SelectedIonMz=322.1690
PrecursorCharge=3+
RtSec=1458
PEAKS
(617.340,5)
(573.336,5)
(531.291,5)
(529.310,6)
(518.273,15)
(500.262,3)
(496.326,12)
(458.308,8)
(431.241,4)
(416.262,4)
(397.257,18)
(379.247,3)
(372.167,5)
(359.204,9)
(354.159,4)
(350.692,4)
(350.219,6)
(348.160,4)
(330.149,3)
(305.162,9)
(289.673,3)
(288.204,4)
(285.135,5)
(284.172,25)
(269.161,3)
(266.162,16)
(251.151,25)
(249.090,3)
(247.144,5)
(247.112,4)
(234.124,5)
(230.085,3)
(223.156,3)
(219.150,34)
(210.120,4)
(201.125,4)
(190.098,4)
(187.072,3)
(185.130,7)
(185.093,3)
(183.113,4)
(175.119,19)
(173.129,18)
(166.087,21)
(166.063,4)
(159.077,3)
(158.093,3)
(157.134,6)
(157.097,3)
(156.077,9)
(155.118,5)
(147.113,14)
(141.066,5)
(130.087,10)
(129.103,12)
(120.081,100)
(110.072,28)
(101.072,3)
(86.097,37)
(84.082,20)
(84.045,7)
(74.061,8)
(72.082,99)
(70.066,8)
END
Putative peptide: VM(+15.99)TVSFHK
Probability correct: 99%
Modifications: oxidation on M2 | Calculated mass: 963.4848 Da | Mass error: +0.4 ppm | Intensity explained: 56% | Bond coverage: 6 of 7 | Neutral mass: 963.485 Da | Order not shown by the fragments: V1-M2
What each peak is: y1 at 147.113, y1^2+ at 74.061, y2 at 284.172, y3 at 431.241, y4 at 518.273, y5 at 617.340, b2 at 247.112, b3 at 348.160, y1-H2O at 129.103, y1-NH3 at 130.087, y2-H2O at 266.162, y4-H2O at 500.262, y6-H2O^2+ at 350.692, b2-CH4SO at 183.113, b3-H2O at 330.149, int(TV-CO) at 173.129, int(TV) at 201.125, int(M(+15.99)T) at 249.090, int(FH) at 285.135, int(SFH-H2O) at 354.159, int(SFH) at 372.167, imm(V) at 72.082, imm(K-NH3) at 84.082, imm(H) at 110.072, imm(F) at 120.081

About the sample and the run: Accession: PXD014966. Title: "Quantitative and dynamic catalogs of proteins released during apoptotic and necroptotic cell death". This one is from Homo sapiens. Recorded for this sample: time: 1 h; method: label-free. The proteins were cleaved with trypsin. Acquired with HCD fragmentation.